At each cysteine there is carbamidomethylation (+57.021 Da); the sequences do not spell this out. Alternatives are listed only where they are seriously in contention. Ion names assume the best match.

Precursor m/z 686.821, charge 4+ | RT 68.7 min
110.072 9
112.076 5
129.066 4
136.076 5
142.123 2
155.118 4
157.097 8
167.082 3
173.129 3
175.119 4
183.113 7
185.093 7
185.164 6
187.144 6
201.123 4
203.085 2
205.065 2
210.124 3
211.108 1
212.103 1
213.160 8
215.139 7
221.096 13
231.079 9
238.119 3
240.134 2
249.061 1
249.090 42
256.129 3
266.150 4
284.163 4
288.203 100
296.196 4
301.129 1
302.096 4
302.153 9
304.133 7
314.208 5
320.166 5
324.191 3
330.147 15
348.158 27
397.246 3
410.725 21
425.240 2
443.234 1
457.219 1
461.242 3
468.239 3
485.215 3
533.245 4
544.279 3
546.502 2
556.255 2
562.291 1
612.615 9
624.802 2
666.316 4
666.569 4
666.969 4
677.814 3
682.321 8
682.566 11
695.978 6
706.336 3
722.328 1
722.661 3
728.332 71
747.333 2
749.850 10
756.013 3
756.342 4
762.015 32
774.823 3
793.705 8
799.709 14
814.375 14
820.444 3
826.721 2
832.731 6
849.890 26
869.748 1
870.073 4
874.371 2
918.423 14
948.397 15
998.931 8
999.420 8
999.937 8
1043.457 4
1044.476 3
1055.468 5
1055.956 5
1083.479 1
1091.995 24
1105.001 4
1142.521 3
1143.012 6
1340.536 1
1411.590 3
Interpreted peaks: 110.072 imm(H); 136.076 imm(Y); 173.129 TV-CO internal; 175.119 y1+; 183.113 TV-H2O internal; 185.093 b2-CH4SO+; 185.164 VL-CO internal; 187.144 LT-CO internal; 201.123 TV internal; 213.160 VL internal; 215.139 LT internal; 221.096 a2+; 231.079 b2-H2O+; 249.090 b2+; 284.163 b3-CH4SO+; 288.203 y2+; 296.196 TVL-H2O internal; 301.129 YH internal; 314.208 TVL internal; 320.166 a3+; 330.147 b3-H2O+; 348.158 b3+; 397.246 b4-CH4SO+; 410.725 y6++; 443.234 b4-H2O+; 461.242 b4+; 468.239 y7++; 485.215 PSYH internal; 533.245 DNRF internal; 544.279 b5-H2O+; 556.255 PSYHA internal; 562.291 b5+; 612.615 y15+++; 624.802 y10++; 666.969 y16+++; 682.321 parent-H2O++++; 682.566 parent-NH3++++; 695.978 y17+++; 706.336 y11++; 728.332 y18+++; 749.850 y12++; 762.015 y19+++; 799.709 y20+++; 814.375 y13++; 820.444 y6+; 832.731 y21+++; 849.890 y14++; 918.423 y15++; 1083.479 y18-NH3++; 1091.995 y18++; 1142.521 y19++
Plausible peptides:
- M(ox)TVLTPSYHAESYSPEDNRFDLR (99%)
Modified residues: oxidation on M1; Elemental formula: C119H178N32O41S; Cleavages seen: 16 of 22; Protein match: Glutamine-dependent NAD(+) synthetase (At1g55090, Q9C723); Location: 649-671; Observed mass: 2743.255 Da; Residues the ladder does not order: M1-T2, S14-E16, N18-D21

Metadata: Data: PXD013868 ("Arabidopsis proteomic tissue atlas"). The sample was obtained from Arabidopsis thaliana. Digestion was done with trypsin. Acquisition details: instrument Q Exactive HF, fragmentation HCD.